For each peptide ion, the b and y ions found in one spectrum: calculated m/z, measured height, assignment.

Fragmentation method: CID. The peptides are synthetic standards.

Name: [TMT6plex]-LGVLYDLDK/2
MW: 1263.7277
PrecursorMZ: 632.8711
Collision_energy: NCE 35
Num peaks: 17
262.140 17 y2
343.254 6 b1
375.224 32 y3
400.276 5 b2
433.237 1 y7 2+
461.748 2 y8 2+
490.251 13 y4
499.344 15 b3
612.428 32 b4
653.314 9 y5
766.398 4 y6
775.492 19 b5
865.467 1 y7
890.518 100 b6
922.488 6 y8
1003.603 33 b7
1118.630 46 b8

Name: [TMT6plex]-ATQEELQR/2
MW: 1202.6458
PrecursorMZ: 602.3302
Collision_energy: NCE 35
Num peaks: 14
175.119 10 y1
273.156 8 y4 2+
301.207 18 b1
402.255 10 b2
416.262 45 y3
530.314 20 b3
545.304 47 y4
659.356 53 b4
674.347 8 y5
788.399 100 b5
802.405 10 y6
901.483 45 b6
903.453 31 y7
1029.541 45 b7

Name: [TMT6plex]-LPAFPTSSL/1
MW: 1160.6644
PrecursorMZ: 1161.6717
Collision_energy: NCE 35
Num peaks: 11
343.254 12 b1
440.307 4 b2
504.266 40 y5
511.344 24 b3
651.335 19 y6
658.413 89 b4
755.465 2 b5
819.425 100 y8
856.513 11 b6
943.545 17 b7
1030.577 22 b8